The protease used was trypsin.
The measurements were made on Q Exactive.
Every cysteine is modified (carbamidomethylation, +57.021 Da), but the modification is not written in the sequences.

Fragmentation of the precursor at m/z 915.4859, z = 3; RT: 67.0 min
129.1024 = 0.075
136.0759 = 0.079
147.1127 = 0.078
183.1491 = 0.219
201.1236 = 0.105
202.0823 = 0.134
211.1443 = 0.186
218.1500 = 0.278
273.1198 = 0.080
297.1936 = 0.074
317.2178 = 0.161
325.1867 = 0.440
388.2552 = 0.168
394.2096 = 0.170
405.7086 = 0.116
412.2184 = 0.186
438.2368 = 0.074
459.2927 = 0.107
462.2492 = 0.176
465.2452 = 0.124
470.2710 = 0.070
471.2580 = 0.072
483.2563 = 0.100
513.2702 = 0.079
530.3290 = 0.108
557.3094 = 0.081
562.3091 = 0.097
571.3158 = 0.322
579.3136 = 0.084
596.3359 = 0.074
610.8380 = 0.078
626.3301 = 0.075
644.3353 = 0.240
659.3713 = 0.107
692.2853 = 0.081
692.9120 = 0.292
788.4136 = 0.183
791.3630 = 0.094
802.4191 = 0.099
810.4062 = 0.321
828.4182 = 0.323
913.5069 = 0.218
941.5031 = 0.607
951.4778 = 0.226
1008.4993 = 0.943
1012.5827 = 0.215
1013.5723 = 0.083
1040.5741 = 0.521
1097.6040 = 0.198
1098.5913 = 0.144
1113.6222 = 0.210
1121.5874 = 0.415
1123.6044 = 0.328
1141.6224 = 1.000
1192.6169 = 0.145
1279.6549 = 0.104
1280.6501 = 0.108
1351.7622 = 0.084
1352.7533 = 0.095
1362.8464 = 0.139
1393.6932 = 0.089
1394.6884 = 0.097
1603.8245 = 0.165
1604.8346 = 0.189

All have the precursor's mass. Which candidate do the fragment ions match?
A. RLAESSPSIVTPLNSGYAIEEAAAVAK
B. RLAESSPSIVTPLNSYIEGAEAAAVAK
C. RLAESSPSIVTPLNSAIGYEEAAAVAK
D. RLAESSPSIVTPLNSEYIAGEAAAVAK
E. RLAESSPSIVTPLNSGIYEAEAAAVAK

C: RLAESSPSIVTPLNSAIGYEEAAAVAK. Matched b and y ion counts: 23 for A, 23 for B, 26 for C, 23 for D and 22 for E.

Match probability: 99%
Marked peaks: {"y1-H2O": 129.1024, "Imm-Y": 136.0759, "y1": 147.1127, "int. PL-CO": 183.1491, "y2-NH3": 201.1236, "int. NS": 202.0823, "int. PL": 211.1443, "y2": 218.1500, "int. NSA": 273.1198, "y3": 317.2178, "int. PLN": 325.1867, "y4": 388.2552, "b8-H2O++": 405.7086, "int. PLNS": 412.2184, "y5": 459.2927, "b9-H2O++": 462.2492, "b4": 470.2710, "b9++": 471.2580, "int. PLNSA": 483.2563, "y6": 530.3290, "b5": 557.3094, "b11-H2O++": 562.3091, "b11++": 571.3158, "int. PLNSAI": 596.3359, "b12-H2O++": 610.8380, "b6-H2O": 626.3301, "b6": 644.3353, "y7": 659.3713, "y8": 788.4136, "y16++": 802.4191, "b8-H2O": 810.4062, "b8": 828.4182, "a9": 913.5069, "b9": 941.5031, "y9": 951.4778, "y10": 1008.4993, "a10": 1012.5827, "a10 isotope": 1013.5723, "b10": 1040.5741, "a11": 1113.6222, "y11": 1121.5874, "b11-H2O": 1123.6044, "b11": 1141.6224, "y12": 1192.6169, "y13": 1279.6549, "y13 isotope": 1280.6501, "b13": 1351.7622, "b13 isotope": 1352.7533, "y14": 1393.6932, "y14 isotope": 1394.6884, "y16": 1603.8245, "y16 isotope": 1604.8346}